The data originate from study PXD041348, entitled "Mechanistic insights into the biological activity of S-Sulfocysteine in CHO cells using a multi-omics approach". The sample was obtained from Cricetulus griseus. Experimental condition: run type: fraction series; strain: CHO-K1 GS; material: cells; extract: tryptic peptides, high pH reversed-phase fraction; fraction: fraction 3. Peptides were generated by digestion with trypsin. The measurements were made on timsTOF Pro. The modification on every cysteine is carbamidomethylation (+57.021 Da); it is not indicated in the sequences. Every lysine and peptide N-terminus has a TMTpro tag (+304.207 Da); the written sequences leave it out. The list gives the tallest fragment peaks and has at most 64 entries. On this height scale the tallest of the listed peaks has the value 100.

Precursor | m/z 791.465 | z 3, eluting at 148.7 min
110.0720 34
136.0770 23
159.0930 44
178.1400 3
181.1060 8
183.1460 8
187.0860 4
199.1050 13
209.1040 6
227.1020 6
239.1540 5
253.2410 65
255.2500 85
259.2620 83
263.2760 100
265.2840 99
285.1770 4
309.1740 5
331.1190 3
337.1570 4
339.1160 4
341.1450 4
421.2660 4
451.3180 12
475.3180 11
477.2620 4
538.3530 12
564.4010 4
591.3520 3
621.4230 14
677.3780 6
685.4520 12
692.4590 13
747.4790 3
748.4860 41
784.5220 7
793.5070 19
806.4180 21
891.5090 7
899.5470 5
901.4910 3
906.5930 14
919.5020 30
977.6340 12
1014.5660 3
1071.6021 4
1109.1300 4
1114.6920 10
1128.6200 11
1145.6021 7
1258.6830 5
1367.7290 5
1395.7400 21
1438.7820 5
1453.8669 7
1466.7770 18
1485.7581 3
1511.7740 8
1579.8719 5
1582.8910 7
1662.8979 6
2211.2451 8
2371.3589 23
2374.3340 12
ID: GDLSELPELHALTAGLK
Conf.: 99%
Modifications: only the fixed ones
Elemental formula: C94[13C]14H180N22[15N]4O32
Calculated mass: 2371.3608 Da
Explained intensity: 27%
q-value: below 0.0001
Fragment annotation:
110.0720 34 imm(H)
136.0770 23 ?
159.0930 44 ?
178.1400 3 ?
181.1060 8 ?
183.1460 8 ?
187.0860 4 ?
199.1050 13 ?
209.1040 6 ?
227.1020 6 ?
239.1540 5 ?
253.2410 65 ?
255.2500 85 ?
259.2620 83 ?
263.2760 100 ?
265.2840 99 ?
285.1770 4 ?
309.1740 5 ?
331.1190 3 ?
337.1570 4 ?
339.1160 4 ?
341.1450 4 ?
421.2660 4 ?
451.3180 12 y1
475.3180 11 ?
477.2620 4 b2
538.3530 12 ?
564.4010 4 y2
591.3520 3 ?
621.4230 14 y3
677.3780 6 b4
685.4520 12 ?
692.4590 13 y4
747.4790 3 ?
748.4860 41 ?
784.5220 7 ?
793.5070 19 y5
806.4180 21 b5
891.5090 7 a6
899.5470 5 ?
901.4910 3 b6-H2O
906.5930 14 y6
919.5020 30 b6
977.6340 12 y7
1014.5660 3 ?
1071.6021 4 ?
1109.1300 4 ?
1114.6920 10 y8
1128.6200 11 ?
1145.6021 7 b8
1258.6830 5 b9
1367.7290 5 ?
1395.7400 21 b10
1438.7820 5 a11
1453.8669 7 y11
1466.7770 18 b11
1485.7581 3 ?
1511.7740 8 ?
1579.8719 5 b12
1582.8910 7 ?
1662.8979 6 b13-H2O
2211.2451 8 ?
2371.3589 23 ?
2374.3340 12 ?